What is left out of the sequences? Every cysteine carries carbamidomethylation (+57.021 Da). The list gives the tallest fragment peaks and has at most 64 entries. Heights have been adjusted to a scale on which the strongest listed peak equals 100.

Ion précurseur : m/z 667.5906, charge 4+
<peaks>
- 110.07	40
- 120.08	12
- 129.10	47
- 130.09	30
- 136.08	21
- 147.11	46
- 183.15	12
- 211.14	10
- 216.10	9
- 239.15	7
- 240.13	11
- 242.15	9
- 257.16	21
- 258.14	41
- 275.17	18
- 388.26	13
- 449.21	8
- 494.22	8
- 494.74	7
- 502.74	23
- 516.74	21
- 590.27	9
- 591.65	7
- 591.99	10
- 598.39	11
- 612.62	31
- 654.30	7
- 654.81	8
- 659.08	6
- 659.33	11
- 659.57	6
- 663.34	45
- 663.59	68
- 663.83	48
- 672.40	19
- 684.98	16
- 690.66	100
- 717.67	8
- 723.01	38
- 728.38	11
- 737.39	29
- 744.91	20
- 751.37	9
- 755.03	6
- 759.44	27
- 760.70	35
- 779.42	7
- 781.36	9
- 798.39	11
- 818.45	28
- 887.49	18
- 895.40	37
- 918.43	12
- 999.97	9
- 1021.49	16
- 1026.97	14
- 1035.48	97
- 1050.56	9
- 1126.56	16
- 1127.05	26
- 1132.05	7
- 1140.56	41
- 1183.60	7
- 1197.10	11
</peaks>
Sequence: RYEFQGNHFQVTRGDYAPILQK (tentative); RYEFQGNHFQVTRGDYAPIIQK (tentative)
Assigned peaks (top candidate):
* 110.07 = Imm-H
* 120.08 = Imm-F
* 129.10 = y1-H2O+
* 130.09 = y1-NH3+
* 136.08 = Imm-Y
* 147.11 = y1+
* 183.15 = internal PI-CO
* 211.14 = internal PI
* 242.15 = internal LQ
* 257.16 = y2-H2O+
* 258.14 = y2-NH3+
* 275.17 = y2+
* 388.26 = y3+
* 449.21 = b3+
* 516.74 = b8++
* 590.27 = b9++
* 591.65 = y15+++
* 591.99 = y15+++ M+1
* 598.39 = y5+
* 612.62 = b15+++
* 654.30 = b10++
* 663.34 = parent-NH3++++
* 663.59 = parent-NH3++++ M+1
* 663.83 = parent-NH3++++ M+2
* 690.66 = b17+++
* 723.01 = b18+++
* 744.91 = y13++
* 760.70 = b19+++
* 781.36 = b6+
* 798.39 = b20+++
* 818.45 = y14++
* 895.40 = b7+
* 918.43 = b15++
* 999.97 = b16++
* 1026.97 = b17-NH3++
* 1035.48 = b17++
* 1140.56 = b19++
* 1197.10 = b20++
Another precursor seems to contribute: NTNAGAPPGTAYQSPLSLSR (3+, m/z 668.01): b2+ 216.10, y6+ 672.40, y7+ 759.44, y8+ 887.49, y9+ 1050.56

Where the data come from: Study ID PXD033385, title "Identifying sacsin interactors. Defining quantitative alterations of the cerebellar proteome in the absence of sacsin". Species in the dataset: Homo sapiens and Mus musculus. Protease: trypsin. These are HCD spectra.